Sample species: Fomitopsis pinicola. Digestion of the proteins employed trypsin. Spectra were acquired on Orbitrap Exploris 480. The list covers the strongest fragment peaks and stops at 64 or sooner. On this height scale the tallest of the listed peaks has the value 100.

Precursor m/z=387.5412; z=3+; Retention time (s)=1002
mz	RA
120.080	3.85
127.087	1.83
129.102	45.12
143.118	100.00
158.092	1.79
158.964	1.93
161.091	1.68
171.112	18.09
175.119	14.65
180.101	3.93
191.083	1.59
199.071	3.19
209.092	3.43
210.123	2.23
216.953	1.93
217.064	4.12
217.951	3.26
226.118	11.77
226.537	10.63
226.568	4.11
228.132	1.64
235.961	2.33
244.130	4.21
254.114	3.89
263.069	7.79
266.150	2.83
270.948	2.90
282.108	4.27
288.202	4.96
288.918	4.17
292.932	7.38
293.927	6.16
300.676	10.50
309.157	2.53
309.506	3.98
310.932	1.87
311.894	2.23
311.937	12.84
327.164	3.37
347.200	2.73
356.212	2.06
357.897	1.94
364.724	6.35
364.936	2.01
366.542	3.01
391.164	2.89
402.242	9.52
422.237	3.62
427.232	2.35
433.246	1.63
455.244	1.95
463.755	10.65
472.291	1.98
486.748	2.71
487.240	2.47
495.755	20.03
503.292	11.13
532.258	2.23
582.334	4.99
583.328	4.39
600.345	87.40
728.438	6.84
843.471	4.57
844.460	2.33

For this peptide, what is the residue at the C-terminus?
Arginine, written R.

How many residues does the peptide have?
Its length is 10 residues.

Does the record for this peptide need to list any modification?
Yes (oxidation on M3).

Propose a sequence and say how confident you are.
GLM[Oxidation]DKPTNIR (99%)

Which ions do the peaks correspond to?
143.118 is a2; 158.092 is y1-17; 171.112 is b2; 175.119 is y1; 228.132 is internal NI; 244.130 is internal DK; 263.069 is internal M[Oxidation]D; 288.202 is y2; 300.676 is y5^2+; 356.212 is y6-17^2+; 364.724 is y6^2+; 391.164 is internal M[Oxidation]DK; 402.242 is y3; 422.237 is y7^2+; 463.755 is y8-64^2+; 486.748 is y8-18^2+; 487.240 is y8-17^2+; 495.755 is y8^2+; 503.292 is y4; 582.334 is y5-18; 600.345 is y5; 728.438 is y6; 843.471 is y7